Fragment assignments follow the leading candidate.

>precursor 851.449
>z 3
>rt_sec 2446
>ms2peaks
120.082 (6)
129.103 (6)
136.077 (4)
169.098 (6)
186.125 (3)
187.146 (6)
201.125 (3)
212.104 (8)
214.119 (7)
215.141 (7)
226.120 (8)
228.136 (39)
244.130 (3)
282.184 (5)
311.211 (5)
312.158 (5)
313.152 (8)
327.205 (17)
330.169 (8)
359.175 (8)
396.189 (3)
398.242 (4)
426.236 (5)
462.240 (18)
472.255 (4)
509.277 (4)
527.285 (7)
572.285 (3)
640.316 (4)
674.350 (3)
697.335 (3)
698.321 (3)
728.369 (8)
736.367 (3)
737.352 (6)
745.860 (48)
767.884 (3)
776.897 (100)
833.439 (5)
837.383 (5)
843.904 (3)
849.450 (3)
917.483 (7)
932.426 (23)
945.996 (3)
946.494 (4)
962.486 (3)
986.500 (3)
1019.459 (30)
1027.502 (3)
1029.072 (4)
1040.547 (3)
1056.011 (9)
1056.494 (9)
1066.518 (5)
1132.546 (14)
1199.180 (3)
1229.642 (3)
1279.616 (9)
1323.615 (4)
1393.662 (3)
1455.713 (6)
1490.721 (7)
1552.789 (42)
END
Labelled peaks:
736.367	y6
849.450	y7
1229.642	y11
728.369	y13(2+)
1552.789	y14
776.897	y14(2+)
833.439	y15(2+)
917.483	y17(2+)
945.996	y18(2+)
228.136	b2
327.205	b3
767.884	y14-H2O(2+)
169.098	int PA
186.125	int NV-CO
214.119	int NV
226.120	int GPA
244.130	int TAA
282.184	int PAI
313.152	int SGPA
120.082	immonium F
946.494	y18(2+) isotope
Ranked matches: {"LNVFTSGPAIPPETAAHLFEEGVR": 0.90}
Chemical formula: C116H178N30O35; Calculated monoisotopic mass: 2551.3071 Da; Cleavages seen: 10 of 23; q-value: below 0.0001; Precursor neutral mass: 2551.325 Da; Order not shown by the fragments: L1-N2, F4-S6, P8-A9, P12-E13, T14-H17, F19-R24
Another precursor seems to contribute: ITDIGGAAVEGFVHTTFPYDPSMK, charge 3, m/z 851.76; its peaks: b2 215.141, b3 330.169, y4 462.240, y7 837.383, y11 1323.615

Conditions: Proteolysis was carried out with trypsin. Acquisition: HCD on Orbitrap Exploris 480.